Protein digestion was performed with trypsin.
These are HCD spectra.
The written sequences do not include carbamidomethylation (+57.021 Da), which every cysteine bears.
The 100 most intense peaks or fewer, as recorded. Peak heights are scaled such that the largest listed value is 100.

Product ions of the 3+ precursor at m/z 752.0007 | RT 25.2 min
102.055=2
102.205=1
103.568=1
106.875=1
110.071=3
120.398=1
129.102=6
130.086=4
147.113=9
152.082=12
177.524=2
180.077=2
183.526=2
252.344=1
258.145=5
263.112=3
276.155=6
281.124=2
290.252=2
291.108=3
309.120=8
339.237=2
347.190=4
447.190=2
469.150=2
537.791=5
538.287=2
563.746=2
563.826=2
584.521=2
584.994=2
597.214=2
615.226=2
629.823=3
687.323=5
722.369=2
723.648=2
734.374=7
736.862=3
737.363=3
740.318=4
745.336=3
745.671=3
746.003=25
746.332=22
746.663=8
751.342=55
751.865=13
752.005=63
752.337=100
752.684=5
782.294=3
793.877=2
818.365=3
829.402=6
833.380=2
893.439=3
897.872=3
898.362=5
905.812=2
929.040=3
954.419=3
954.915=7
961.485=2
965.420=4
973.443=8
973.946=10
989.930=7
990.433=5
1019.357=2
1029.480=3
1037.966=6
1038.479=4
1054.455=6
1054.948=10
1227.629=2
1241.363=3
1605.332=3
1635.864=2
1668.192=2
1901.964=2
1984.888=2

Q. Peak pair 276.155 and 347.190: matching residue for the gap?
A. Measured gap 71.035 versus residue mass 71.037: a match to alanine (A).

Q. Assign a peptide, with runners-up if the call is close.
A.
1) [+42.0106]-HECQANGPEDLNRACIAEK - near certain

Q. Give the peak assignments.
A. p+++ 13C at 752.337, p+++ at 752.005, p-H2O+++ at 746.003, p-H2O+++ 13C at 746.332, a1+ at 152.082, b18++ 13C at 1054.948, y17++ 13C at 973.946, y1+ at 147.113, y17++ at 973.443, p-H2O+++ 13C2 at 746.663, b2+ at 309.120, b17++ at 989.930, y1-H2O+ at 129.102, b18++ at 1054.455, y15++ at 829.402, y2+ at 276.155, y18++ at 1037.966, b17++ 13C at 990.433, y9++ at 537.791, y2-H2O+ at 258.145, y3+ at 347.190, y1-NH3+ at 130.086, b6+ at 782.294, y13++ at 736.862, b15++ at 897.872, y13++ 13C at 737.363, b2-H2O+ at 291.108, b16++ at 954.419, H immonium at 110.071, y16++ at 893.439, y14++ at 793.877, y8+ at 961.485, a2+ at 281.124, b1+ at 180.077, E immonium at 102.055, b4+ at 597.214, b3+ at 469.150

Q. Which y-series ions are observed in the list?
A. y1, y2, y3, y8, y9, y13, y14, y15, y16, y17 and y18.